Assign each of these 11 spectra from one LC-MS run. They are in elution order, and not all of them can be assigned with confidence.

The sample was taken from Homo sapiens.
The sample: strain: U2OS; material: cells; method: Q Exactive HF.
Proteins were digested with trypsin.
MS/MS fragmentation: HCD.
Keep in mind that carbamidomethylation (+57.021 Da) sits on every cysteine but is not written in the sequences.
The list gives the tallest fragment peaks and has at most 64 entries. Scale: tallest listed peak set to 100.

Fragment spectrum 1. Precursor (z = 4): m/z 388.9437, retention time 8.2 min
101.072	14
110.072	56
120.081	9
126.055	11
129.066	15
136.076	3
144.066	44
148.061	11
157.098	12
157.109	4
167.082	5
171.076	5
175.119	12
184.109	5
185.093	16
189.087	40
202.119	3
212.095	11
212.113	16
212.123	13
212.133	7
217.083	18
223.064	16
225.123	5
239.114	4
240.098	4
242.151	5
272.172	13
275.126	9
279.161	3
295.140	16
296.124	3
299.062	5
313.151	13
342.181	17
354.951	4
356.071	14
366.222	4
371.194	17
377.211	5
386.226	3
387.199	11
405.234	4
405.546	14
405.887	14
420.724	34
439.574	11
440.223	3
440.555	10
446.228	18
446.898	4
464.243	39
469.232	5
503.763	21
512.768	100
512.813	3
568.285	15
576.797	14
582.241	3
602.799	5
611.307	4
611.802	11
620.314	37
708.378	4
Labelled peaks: y1 +R 175.119, y2 +P 272.172, y6^2+ 377.211, y7^2+ +S 420.724, y8^2+ +S 464.243, y9^2+ +P 512.768, y9^3+ 342.181, y10^2+ +Q 576.797, y11^2+ +S 620.314, y12^3+ +P 446.228, b2 +DT 217.083, y1-H2O 157.109, y9-H2O^2+ 503.763, y10-NH3^2+ 568.285, y11-H2O^2+ 611.307, y11-NH3^2+ 611.802, b3-H2O 296.124, a2 189.087, int(PS-CO) 157.098, int(PS-H2O) 167.082, int(PS) 185.093, int(PSQ-H2O) 295.140, int(PSQ) 313.151, Q immonium 101.072, H immonium 110.072
Proposed peptide: DTPSQPSSTSHRPR, almost certain

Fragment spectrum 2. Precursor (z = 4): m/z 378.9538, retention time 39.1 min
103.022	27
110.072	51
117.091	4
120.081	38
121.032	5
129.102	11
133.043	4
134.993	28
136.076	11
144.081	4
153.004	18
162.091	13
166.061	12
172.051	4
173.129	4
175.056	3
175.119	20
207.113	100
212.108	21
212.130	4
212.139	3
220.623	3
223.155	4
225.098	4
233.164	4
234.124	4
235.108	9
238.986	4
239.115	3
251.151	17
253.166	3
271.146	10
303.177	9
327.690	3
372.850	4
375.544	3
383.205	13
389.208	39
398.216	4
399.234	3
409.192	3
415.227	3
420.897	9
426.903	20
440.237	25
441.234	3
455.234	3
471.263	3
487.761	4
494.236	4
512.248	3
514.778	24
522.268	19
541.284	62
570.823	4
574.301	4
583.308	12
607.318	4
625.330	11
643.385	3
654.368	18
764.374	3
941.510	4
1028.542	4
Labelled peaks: y1 +R 175.119, y2 +Q 303.177, y3 +H 440.237, y3^2+ 220.623, y4 +T 541.284, y4^2+ 271.146, y5 +I 654.368, y5^2+ 327.690, y8 +SSL 941.510, y8^2+ 471.263, y9 +S 1028.542, y9^2+ 514.778, y10^2+ +H 583.308, y10^3+ 389.208, y11^3+ +I 426.903, b2 +SF 235.108, y3-NH3^2+ 212.108, y10-H2O^2+ 574.301, b4-H2O^2+ 234.124, a2 207.113, int(IH-CO) 223.155, int(HS) 225.098, int(TH) 239.115, int(IH) 251.151, int(FIH) 398.216, H immonium 110.072, F immonium 120.081
Proposed peptide: SFIHSSSLITHQR, almost certain

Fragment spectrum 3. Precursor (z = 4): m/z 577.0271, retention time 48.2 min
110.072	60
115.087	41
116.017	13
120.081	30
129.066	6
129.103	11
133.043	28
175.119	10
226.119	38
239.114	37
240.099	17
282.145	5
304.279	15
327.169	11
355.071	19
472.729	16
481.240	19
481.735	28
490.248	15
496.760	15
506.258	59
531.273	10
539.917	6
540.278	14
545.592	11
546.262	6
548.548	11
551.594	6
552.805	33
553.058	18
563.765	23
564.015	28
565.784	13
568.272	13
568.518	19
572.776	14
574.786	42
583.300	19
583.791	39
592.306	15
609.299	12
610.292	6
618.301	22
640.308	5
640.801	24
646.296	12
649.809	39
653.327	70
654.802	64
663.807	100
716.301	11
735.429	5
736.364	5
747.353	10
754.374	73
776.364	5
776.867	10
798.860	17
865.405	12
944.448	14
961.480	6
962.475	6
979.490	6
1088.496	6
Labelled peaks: y5 506.258, y6 +F 653.327, y6^2+ 327.169, y7 +T 754.374, y9 +PQ 979.490, y9^2+ 490.248, b2 +HT 239.114, b7 735.429, b9^2+ +PC 496.760, b10^2+ +S 540.278, b11^2+ +S 583.791, b12^2+ +C 663.807, b14^2+ +PQ 776.364, b15^3+ +T 551.594, y1-H2O 129.103, y7-H2O 736.364, y8-NH3 865.405, y9-H2O 961.480, y9-H2O^2+ 481.240, y9-NH3^2+ 481.735, b10-H2O^2+ 531.273, b11-H2O^2+ 574.786, b12-H2O^2+ 654.802, precursor-NH3^4+ 572.776, int(PQ) 226.119, H immonium 110.072, F immonium 120.081, C(cam) immonium 133.043, y9-H2O 13C 962.475
Proposed peptide: HTGIGRIPCSSCPQTFGTNSK, highly likely

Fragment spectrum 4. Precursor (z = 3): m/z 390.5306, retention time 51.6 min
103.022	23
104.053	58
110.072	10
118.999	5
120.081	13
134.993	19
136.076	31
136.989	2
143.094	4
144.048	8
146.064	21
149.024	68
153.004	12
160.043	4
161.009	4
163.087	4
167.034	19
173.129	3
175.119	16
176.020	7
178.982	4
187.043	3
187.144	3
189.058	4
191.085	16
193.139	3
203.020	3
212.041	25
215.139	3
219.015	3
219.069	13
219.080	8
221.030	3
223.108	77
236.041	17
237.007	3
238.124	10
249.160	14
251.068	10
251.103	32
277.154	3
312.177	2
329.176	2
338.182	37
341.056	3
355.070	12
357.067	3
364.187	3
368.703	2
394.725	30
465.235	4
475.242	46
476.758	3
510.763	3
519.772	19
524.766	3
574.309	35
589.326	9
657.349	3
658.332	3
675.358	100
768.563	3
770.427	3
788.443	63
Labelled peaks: y1 +R 175.119, y2 +Y 338.182, y3 +H 475.242, y3^2+ 238.124, y4 +V 574.309, y5 +T 675.358, y6 +L 788.443, y6^2+ 394.725, y8^2+ +SY 519.772, b2 +MS 219.080, y5-H2O 657.349, y5-NH3 658.332, y5-H2O^2+ 329.176, y6-H2O 770.427, y8-H2O^2+ 510.763, a2 191.085, int(LT-CO) 187.144, int(LT) 215.139, int(SY-CO) 223.108, int(YL-CO) 249.160, int(SY) 251.103, int(YL) 277.154, int(SYL) 364.187, int(SYLT) 465.235, M immonium 104.053, H immonium 110.072, Y immonium 136.076
Proposed peptide: MSYLTVHYR, almost certain

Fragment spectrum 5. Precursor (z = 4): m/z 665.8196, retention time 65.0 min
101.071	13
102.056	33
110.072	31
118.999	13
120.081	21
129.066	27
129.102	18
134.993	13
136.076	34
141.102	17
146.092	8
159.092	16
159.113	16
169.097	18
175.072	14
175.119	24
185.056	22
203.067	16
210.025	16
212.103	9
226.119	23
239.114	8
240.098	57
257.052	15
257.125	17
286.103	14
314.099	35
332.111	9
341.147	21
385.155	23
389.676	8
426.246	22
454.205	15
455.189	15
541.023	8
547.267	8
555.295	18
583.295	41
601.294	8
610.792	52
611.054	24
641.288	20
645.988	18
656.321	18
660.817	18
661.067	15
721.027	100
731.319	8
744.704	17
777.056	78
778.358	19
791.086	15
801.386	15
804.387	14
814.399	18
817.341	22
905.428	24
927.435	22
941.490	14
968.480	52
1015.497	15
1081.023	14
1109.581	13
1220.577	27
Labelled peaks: y1 +R 175.119, y5 641.288, y6 +H 778.358, y6^2+ 389.676, y10 1220.577, y10^2+ 610.792, y16^2+ 968.480, y16^3+ 645.988, y18^2+ +PQ 1081.023, y18^3+ 721.027, y19^3+ +A 744.704, y20^3+ +P 777.056, b2 +N[Deamidated]S 203.067, b3 +E 332.111, b2-H2O 185.056, b3-H2O 314.099, a2 175.072, int(PA-CO) 141.102, int(PA) 169.097, int(PQ) 226.119, Q immonium 101.071, E immonium 102.056, H immonium 110.072, Y immonium 136.076
Proposed peptide: N[Deamidated]SEPAPQPHRPLDPLTMHSTYDR, highly likely

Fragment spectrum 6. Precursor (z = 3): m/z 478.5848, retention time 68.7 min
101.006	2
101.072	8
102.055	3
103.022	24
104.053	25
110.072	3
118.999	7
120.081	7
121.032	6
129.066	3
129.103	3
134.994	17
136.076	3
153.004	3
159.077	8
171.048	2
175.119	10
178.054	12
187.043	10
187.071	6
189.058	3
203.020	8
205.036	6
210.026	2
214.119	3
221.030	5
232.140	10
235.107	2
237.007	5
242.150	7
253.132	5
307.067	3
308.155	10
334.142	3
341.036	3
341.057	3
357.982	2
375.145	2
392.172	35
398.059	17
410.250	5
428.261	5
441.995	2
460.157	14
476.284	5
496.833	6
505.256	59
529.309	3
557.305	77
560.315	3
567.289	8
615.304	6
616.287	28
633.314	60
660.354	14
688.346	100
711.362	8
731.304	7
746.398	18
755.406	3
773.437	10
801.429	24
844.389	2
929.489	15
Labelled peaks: y1 +R 175.119, y2 +G 232.140, y3 +C 392.172, y4 +L 505.256, y4^2+ 253.132, y5 +Q 633.314, y6 +L 746.398, b4 428.261, b5 +E 557.305, b6 +M 688.346, b7 +L 801.429, b8 +Q 929.489, y3-NH3 375.145, y5-NH3 616.287, b4-H2O 410.250, a5 529.309, a6 660.354, a7 773.437, int(LQ) 242.150, Q immonium 101.072, E immonium 102.055, M immonium 104.053
Proposed peptide: RAVTEMLQLCGR, almost certain

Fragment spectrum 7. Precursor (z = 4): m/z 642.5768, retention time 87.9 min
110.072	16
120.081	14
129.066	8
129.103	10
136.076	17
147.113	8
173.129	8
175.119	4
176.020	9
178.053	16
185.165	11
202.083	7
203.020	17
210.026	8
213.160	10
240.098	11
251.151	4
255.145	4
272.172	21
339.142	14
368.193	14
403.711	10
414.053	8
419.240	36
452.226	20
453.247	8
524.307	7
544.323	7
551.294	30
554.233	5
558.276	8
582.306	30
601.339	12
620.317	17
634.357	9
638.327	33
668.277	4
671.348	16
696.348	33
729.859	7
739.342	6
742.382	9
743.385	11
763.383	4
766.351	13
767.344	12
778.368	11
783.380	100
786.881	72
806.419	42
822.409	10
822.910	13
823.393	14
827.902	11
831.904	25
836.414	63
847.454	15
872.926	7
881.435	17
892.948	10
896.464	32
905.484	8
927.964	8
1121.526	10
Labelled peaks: y1 +R 175.119, y2 +P 272.172, y3 +F 419.240, y4 +Y 582.306, y5 +N 696.348, y6 +S 783.380, y7 +L 896.464, y14^2+ 831.904, y15^2+ +V 881.435, b2 +NS 202.083, b3 +H 339.142, b4 +L 452.226, b5 +V 551.294, b6 +S 638.327, b7^2+ +P 368.193, b8 +A 806.419, b8^2+ 403.711, b9 +V 905.484, b9^2+ 453.247, b14^2+ 729.859, b15^2+ +N 786.881, b16^2+ +V 836.414, y2-NH3 255.145, y6-NH3 766.351, y14-NH3^2+ 823.393, y15-NH3^2+ 872.926, b6-H2O 620.317, b15-NH3^2+ 778.368, b16-NH3^2+ 827.902, b18-NH3^2+ 927.964, int(LV-CO) 185.165, int(LV) 213.160, int(HL) 251.151, H immonium 110.072, F immonium 120.081, Y immonium 136.076
Proposed peptide: NSHLVSPAVSNSHQNVLSNYFPR, almost certain

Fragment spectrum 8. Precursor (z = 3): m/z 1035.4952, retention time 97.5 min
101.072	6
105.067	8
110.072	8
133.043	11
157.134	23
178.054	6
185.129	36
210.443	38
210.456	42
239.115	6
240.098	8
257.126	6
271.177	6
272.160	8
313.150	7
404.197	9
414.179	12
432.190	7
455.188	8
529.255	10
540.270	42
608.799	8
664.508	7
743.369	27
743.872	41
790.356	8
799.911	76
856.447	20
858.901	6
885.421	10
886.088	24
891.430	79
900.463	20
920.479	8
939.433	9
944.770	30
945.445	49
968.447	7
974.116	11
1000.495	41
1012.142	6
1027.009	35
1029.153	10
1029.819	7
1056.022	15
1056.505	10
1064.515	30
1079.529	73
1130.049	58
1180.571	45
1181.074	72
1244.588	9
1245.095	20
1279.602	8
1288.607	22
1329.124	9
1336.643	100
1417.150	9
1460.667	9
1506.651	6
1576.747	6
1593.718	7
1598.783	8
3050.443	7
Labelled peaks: y4 529.255, y7 +QEV 885.421, y9 +PP 1079.529, y9^2+ 540.270, y10^2+ +H 608.799, y14^2+ 799.911, y15^2+ +L 856.447, y16^2+ +Q 920.479, y17^2+ +C 1000.495, y18^2+ +Q 1064.515, y19^2+ +M 1130.049, y20^2+ +T 1180.571, y21^2+ +Q[Deamidated] 1245.095, y25^2+ 1460.667, y25^3+ 974.116, b2 +AL 185.129, b3 +S 272.160, b4 +C 432.190, b13 1506.651, b23^2+ 1288.607, b25^2+ +PC 1417.150, y18-NH3^2+ 1056.022, b4-H2O 414.179, b23-H2O^2+ 1279.602, a2 157.134, a4 404.197, precursor-NH3^3+ 1029.819, int(TH) 239.115, Q immonium 101.072, H immonium 110.072, C(cam) immonium 133.043, y20^2+ 13C 1181.074
Proposed peptide: ALSCPSQ[Deamidated]TMQCQLPALTHPPQEVPCPR, about even or ALSCPSQTMQCQLPALTHPPQEVPCPR isolated at M+1, about even
The 1 Da shift has two readings: isotope or deamidation.

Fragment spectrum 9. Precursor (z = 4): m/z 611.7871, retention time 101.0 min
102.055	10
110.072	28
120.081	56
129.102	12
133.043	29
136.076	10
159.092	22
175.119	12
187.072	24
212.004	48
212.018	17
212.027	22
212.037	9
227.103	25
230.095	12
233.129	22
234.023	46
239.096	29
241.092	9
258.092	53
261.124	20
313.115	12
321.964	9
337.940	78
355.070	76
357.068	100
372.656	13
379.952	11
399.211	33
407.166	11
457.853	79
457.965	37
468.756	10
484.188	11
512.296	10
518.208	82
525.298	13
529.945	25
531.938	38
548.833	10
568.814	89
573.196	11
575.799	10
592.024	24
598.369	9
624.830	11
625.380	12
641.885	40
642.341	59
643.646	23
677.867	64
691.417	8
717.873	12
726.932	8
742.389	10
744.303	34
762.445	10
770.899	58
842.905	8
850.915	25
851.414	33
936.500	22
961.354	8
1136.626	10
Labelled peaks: y1 +R 175.119, y3 +SH 399.211, y4 +L 512.296, y5 +L 625.380, y6 +H 762.445, y8 +SS 936.500, y8^2+ 468.756, y9^2+ +L 525.298, y10 +S 1136.626, y10^2+ 568.814, y12^2+ +AF 677.867, y13^2+ +E 742.389, y14^2+ +G 770.899, y15^2+ +C 850.915, b2 +PY 261.124, b4 +PC 518.208, b6 +PE 744.303, b8 +CG 961.354, a2 233.129, int(PCPE) 484.188, int(PECGE) 573.196, E immonium 102.055, H immonium 110.072, F immonium 120.081, C(cam) immonium 133.043, Y immonium 136.076, y15^2+ 13C 851.414
Proposed peptide: PYPCPECGEAFSLSSHLLSHR, almost certain

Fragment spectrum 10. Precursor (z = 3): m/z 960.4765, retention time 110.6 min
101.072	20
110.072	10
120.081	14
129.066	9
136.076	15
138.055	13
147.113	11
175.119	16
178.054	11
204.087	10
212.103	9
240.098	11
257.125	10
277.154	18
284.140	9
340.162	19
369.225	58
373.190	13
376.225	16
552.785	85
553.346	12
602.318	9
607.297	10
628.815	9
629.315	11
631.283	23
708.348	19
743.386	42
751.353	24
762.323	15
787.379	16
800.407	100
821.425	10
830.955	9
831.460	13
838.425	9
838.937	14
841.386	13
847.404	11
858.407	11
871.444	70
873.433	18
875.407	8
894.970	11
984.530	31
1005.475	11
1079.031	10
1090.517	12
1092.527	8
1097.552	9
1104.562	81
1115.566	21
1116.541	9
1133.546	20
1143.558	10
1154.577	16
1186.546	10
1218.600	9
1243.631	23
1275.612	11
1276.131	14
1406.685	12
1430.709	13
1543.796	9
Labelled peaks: y1 +K 147.113, y5 607.297, y6 +T 708.348, y7 +I 821.425, y9 +PW 1104.562, y9^2+ 552.785, y10^2+ +V 602.318, y15^2+ 838.425, y16^2+ +I 894.970, y19^2+ +NYQ 1097.552, y20^2+ +N 1154.577, y21^2+ +Q 1218.600, y22^2+ +N[Deamidated] 1276.131, b10-H2O 1186.546, Q immonium 101.072, Y immonium 136.076
Proposed peptide: LSQN[Deamidated]QNNYQISGNLTVPWITGCSRK, more likely than not or LSQ[Deamidated]NQNNYQISGNLTVPWITGCSRK, less likely or LSQNQ[Deamidated]NNYQISGNLTVPWITGCSRK, less likely
Positional isomers that this scan does not fully resolve.
Likely also present: MLQTQNAAFQPNQYQMLAGPGGYPPR/3 at m/z 960.13, with y1 175.119, y3 369.225, b3 373.190, y7 743.386, b7 787.379, y8 800.407, b8 858.407, y9 871.444, y10 984.530, b9 1005.475, y11 1115.566, b10 1133.546, y13 1406.685

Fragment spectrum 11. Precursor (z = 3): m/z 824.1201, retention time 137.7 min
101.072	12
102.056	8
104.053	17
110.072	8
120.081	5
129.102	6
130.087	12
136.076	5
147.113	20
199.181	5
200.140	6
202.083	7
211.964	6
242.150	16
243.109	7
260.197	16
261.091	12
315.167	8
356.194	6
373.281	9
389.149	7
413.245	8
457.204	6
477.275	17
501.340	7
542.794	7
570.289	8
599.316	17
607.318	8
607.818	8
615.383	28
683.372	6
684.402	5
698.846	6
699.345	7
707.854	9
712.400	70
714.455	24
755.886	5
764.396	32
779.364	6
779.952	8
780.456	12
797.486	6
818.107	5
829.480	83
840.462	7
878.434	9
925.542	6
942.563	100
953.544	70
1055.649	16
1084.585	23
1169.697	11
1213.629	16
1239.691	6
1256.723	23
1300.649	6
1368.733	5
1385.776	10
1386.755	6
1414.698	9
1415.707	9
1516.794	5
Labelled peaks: y1 +K 147.113, y2 +I 260.197, y3 +I 373.281, y4 +Q 501.340, y5 +N 615.383, y6 +V 714.455, y7 +D 829.480, y8 +L 942.563, y9 +L 1055.649, y10 +N 1169.697, y11 +S 1256.723, y12 +E 1385.776, y13 +M 1516.794, b5 599.316, b6 +I 712.400, b7^2+ +L 413.245, b8 +Q 953.544, b8^2+ 477.275, b9 +M 1084.585, b9^2+ 542.794, b10 +E 1213.629, b10^2+ 607.318, b11 +S 1300.649, b12 +N 1414.698, b12^2+ 707.854, b13^2+ +L 764.396, y1-H2O 129.102, y1-NH3 130.087, y8-NH3 925.542, y11-NH3 1239.691, y12-NH3 1368.733, b12-H2O^2+ 698.846, b12-NH3^2+ 699.345, b13-NH3^2+ 755.886, a6 684.402, precursor-NH3^3+ 818.107, int(SN) 202.083, int(LQ) 242.150, int(NQ) 243.109, int(ME) 261.091, int(SNL) 315.167, int(NQI) 356.194, int(QME) 389.149, int(DVNQ) 457.204, Q immonium 101.072, E immonium 102.056, M immonium 104.053, b10^2+ 13C 607.818, b12 13C 1415.707
Proposed peptide: LREEAILQMESNLLDVNQIIK isolated at M+1, highly likely